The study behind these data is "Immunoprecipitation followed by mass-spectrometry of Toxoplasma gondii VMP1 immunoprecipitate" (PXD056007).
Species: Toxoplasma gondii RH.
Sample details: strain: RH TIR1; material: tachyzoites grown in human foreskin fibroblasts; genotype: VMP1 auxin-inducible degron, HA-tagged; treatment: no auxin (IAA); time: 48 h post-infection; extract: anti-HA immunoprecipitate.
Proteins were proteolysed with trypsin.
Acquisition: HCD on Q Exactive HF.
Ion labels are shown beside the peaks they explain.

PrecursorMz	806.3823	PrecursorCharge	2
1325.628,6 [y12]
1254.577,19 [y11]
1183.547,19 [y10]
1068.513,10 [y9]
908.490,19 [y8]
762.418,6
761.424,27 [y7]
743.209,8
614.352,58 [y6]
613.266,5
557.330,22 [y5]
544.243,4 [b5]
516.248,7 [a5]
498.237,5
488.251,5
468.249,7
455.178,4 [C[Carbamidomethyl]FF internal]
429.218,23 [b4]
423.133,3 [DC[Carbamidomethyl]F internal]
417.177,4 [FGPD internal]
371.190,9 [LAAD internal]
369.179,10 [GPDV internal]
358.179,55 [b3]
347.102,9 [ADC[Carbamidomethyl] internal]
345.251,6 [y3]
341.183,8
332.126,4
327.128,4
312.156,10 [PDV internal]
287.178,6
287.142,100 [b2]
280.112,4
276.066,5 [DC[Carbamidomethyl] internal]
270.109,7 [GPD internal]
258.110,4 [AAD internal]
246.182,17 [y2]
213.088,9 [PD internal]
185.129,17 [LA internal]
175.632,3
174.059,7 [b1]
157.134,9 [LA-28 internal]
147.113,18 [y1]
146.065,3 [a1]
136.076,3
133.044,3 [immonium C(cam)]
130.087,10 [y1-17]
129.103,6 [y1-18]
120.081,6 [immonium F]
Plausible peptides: {"[Acetyl]-MLAADC[Carbamidomethyl]FFGPDVVK": "confident"}
Modifications: acetylation on the N-terminus and carbamidomethylation on C6 | Monoisotopic mass: 1610.7473 Da | Backbone bonds with an ion: 12 of 13 | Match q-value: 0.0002 | Protein: PDI family protein (BN1205_066780, B9PMI4)